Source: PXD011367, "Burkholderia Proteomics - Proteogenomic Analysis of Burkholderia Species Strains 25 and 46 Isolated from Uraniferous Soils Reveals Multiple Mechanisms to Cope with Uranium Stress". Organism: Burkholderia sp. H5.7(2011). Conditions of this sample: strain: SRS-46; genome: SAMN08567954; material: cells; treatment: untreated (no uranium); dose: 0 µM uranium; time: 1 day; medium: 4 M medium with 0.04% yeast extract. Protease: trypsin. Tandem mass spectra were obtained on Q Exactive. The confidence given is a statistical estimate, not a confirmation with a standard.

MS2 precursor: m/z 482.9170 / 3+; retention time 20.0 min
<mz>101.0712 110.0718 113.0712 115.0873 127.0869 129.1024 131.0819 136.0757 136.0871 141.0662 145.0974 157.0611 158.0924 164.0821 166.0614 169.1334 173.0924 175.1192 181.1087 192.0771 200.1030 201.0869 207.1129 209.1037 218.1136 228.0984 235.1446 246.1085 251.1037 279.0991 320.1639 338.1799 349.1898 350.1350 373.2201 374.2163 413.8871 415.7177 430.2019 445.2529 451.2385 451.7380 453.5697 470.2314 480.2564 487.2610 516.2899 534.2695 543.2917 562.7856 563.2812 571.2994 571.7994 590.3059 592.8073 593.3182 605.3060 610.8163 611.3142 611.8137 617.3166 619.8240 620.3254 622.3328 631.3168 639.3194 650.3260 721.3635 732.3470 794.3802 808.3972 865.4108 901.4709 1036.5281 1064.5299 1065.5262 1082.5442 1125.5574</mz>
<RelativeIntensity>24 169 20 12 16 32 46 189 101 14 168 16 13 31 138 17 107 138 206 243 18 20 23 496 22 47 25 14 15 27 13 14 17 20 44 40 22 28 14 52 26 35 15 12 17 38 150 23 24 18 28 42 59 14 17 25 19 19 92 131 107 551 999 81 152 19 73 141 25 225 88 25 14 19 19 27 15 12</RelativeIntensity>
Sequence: AHPGPVRDHAAYR
How sure: near certain
PTMs: none
Calculated mass: 1445.7276 Da
Bond coverage: 7 of 12
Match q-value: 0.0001
Order not shown by the fragments: A1-H2, G4-R7
Annotated peaks: imm. H at 110.0718 | imm. Y at 136.0757 | y1-NH3+ at 158.0924 | y1+ at 175.1192 | a2+ at 181.1087 | b2+ at 209.1037 | y2+ at 338.1799 | b8++ at 415.7177 | y4+ at 480.2564 | y9-NH3++ at 534.2695 | y10-NH3++ at 562.7856 | y10++ at 571.2994 | y10++ 13C at 571.7994 | y11-H2O++ at 610.8163 | y11-NH3++ at 611.3142 | y11-NH3++ 13C at 611.8137 | y5+ at 617.3166 | y11++ at 619.8240 | internal PGPVRD at 622.3328 | y6+ at 732.3470